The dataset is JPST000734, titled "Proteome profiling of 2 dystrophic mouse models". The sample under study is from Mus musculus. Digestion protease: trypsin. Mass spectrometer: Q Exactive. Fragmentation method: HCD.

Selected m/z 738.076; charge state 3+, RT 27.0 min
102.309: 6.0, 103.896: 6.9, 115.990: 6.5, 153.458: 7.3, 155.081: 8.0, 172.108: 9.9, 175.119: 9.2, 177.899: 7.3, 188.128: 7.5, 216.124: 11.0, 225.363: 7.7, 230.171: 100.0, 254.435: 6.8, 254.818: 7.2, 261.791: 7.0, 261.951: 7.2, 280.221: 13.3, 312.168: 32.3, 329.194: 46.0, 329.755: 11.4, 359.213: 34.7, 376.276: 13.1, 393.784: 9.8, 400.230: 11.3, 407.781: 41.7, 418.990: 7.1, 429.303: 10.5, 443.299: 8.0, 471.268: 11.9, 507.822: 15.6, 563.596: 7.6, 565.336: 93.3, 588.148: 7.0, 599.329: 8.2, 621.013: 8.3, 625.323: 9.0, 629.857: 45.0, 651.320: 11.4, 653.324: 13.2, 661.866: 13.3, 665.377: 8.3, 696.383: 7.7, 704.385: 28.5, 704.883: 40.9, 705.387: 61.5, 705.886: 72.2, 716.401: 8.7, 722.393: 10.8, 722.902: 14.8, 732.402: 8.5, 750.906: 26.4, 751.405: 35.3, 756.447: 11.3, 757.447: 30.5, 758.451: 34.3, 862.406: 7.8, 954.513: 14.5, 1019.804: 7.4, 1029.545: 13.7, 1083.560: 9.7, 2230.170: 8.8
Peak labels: y1 at 175.119, y3 at 329.194, y4 at 400.230, y5 at 471.268, y6 at 599.329, y10 at 954.513, y11 at 1083.560, b3 2+ at 407.781, b4 2+ at 443.299, b5 2+ at 507.822, b6 2+ at 565.336, b7 2+ at 629.857, b8 2+ at 665.377, b9 2+ at 722.393, b10 2+ at 750.906, y3-NH3 at 312.168, prec-NH3 3+ at 732.402, cleaved tag at 230.171, b10 2+ 13C at 751.405
Proposed sequence: [TMT6plex]-K[TMT6plex]VQAEDEANGLQAAPGR
Certainty: 0.99
Other possibilities: none
Modifications: a TMT 6/10/11-plex tag on the N-terminus and a TMT 6/10/11-plex tag on K1; Cleavages seen: 13 of 16; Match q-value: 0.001; Protein match: CAP-Gly domain-containing linker protein 1 (Clip1, Q922J3); Protein positions: 127-143; Measured neutral mass: 2211.206 Da; Stretches of unproven order: K1-Q3, P15-G16